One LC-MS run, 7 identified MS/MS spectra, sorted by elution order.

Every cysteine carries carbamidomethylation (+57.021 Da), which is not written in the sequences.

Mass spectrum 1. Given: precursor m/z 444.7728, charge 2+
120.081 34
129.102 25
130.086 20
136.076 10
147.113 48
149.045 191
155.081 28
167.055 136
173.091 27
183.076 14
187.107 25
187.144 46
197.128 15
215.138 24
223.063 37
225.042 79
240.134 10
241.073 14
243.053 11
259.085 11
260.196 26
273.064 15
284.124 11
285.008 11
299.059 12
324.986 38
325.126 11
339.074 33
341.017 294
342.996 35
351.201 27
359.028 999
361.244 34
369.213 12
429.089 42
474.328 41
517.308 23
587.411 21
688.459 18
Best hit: EATLITIK
Match confidence: very likely
Other contenders: none in contention
Assigned peaks: 129.102 [y1-H2O], 130.086 [y1-NH3], 147.113 [y1], 173.091 [a2], 183.076 [b2-H2O], 260.196 [y2], 284.124 [b3-H2O], 361.244 [y3], 474.328 [y4], 587.411 [y5], 688.459 [y6]

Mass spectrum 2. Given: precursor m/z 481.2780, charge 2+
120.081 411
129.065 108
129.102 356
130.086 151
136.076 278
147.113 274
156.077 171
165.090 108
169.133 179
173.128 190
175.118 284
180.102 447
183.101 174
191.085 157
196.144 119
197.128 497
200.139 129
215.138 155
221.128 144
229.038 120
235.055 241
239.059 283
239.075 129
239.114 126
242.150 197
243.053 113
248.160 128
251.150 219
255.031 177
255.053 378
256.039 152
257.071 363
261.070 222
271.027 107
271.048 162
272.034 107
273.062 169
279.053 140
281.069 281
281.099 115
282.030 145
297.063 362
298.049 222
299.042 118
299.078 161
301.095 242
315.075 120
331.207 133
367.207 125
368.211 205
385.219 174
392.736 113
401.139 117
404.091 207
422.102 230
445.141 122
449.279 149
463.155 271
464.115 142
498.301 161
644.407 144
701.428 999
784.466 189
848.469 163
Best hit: LM(ox)GSILGVR
Match confidence: very likely
Other contenders: none in contention
Assigned peaks: 175.118 [y1], 197.128 [b2-CH4SO], 331.207 [y3], 449.279 [parent-CH4SO²⁺], 644.407 [y6], 701.428 [y7], 784.466 [y8-CH4SO], 848.469 [y8]

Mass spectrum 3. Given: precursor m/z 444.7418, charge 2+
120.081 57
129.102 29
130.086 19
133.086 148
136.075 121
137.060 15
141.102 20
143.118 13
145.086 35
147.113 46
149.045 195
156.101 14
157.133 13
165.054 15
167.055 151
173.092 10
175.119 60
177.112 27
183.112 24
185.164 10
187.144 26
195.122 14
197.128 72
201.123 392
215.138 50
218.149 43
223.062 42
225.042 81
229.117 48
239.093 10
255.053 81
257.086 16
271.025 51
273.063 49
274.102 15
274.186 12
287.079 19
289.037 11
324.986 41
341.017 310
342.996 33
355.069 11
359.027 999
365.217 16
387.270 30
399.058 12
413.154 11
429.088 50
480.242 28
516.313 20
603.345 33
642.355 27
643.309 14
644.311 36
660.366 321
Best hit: DLGSELVR
Match confidence: near certain
Other contenders: none in contention
Assigned peaks: 175.119 [y1], 201.123 [a2], 229.117 [b2], 274.102 [int. GSE], 274.186 [y2], 387.270 [y3], 516.313 [y4], 603.345 [y5], 642.355 [y6-H2O], 660.366 [y6]

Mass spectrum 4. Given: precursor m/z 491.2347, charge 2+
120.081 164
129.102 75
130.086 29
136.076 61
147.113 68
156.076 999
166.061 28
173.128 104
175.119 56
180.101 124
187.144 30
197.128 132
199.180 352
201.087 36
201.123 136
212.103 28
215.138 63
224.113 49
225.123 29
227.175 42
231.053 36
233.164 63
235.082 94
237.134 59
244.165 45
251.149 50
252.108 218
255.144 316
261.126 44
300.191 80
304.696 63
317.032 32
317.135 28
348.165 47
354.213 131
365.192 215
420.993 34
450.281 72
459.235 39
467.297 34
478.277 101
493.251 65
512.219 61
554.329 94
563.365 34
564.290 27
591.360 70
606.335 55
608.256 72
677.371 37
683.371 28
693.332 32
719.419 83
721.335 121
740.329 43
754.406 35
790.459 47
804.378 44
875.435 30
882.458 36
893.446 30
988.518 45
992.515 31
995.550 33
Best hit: LM(ox)LSCWR
Match confidence: very likely
Other contenders: none in contention
Assigned peaks: 175.119 [y1], 197.128 [b2-CH4SO], 261.126 [b2], 459.235 [parent-CH4SO²⁺], 608.256 [y4], 721.335 [y5], 804.378 [y6-CH4SO]

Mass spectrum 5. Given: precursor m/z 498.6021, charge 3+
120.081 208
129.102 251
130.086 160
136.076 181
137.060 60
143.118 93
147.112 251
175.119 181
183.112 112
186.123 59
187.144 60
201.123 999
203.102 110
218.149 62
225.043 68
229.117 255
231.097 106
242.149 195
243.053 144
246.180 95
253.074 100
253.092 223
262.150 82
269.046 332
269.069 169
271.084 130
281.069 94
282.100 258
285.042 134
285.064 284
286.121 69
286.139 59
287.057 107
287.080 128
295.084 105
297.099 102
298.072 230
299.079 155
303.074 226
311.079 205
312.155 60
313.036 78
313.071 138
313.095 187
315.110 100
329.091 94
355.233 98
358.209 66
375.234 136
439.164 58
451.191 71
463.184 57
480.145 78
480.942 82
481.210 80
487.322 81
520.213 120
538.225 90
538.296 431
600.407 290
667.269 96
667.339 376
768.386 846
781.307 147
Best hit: HDPTSENILQLVK
Match confidence: near certain
Other contenders: none in contention
Assigned peaks: 129.102 [y1-H2O], 130.086 [y1-NH3], 147.112 [y1], 246.180 [y2], 253.092 [b2], 451.191 [b4], 487.322 [y4], 520.213 [b5-H2O], 538.225 [b5], 600.407 [y5], 667.269 [b6], 781.307 [b7]
Further peaks fit a co-eluting peptide: DLTEYLSR [z=2] - 175.119 [y1], 229.117 [b2], 262.150 [y2], 375.234 [y3], 538.296 [y4], 667.339 [y5], 768.386 [y6]

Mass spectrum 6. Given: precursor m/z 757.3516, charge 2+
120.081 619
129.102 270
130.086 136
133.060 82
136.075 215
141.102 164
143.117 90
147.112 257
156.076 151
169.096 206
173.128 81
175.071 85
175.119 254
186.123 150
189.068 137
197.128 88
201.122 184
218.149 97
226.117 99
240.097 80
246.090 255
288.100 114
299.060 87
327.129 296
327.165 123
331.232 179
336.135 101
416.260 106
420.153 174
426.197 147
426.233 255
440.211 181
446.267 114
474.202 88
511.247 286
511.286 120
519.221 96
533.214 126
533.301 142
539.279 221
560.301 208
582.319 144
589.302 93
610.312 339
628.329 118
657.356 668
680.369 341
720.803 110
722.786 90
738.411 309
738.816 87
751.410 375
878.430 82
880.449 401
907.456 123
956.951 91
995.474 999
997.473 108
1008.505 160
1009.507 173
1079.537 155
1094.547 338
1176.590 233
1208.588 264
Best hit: SSMNVDEAFSSLAR
Match confidence: near certain
Other contenders: none in contention
Assigned peaks: 120.081 [Imm-F], 175.071 [b2], 175.119 [y1], 288.100 [b3-H2O], 420.153 [b4], 446.267 [y4], 519.221 [b5], 533.301 [y5], 680.369 [y6], 751.410 [y7], 880.449 [y8], 995.474 [y9], 1094.547 [y10], 1208.588 [y11]

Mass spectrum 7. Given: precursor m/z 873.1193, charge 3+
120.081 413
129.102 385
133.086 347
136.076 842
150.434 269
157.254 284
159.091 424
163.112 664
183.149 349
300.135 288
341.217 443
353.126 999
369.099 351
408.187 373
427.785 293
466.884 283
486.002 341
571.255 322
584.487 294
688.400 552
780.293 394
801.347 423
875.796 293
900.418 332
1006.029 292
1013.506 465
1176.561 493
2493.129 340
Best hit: LVQLYAVVSEEPIYIVTEYM(ox)NK
Match confidence: very likely
Other contenders: none in contention
Assigned peaks: 129.102 [y1-H2O], 136.076 [Imm-Y], 341.217 [b3], 408.187 [y3], 571.255 [y4], 688.400 [b6], 801.347 [y6], 900.418 [y7], 1013.506 [y8], 1176.561 [y9]

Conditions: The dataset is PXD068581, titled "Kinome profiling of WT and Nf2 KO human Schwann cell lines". The sample is from Homo sapiens. Conditions of this sample: strain: hTERT ipn02.3 2lambda Schwann cell line; material: cultured Schwann cells; genotype: NF2 knockout; clone: NF2 knockout clone 3; medium: DMEM with 10% fetal bovine serum; extract: multiplexed kinase inhibitor bead (MIB) enrichment. Digestion protease: trypsin. Fragment spectra were generated by HCD and measured on Q Exactive HF.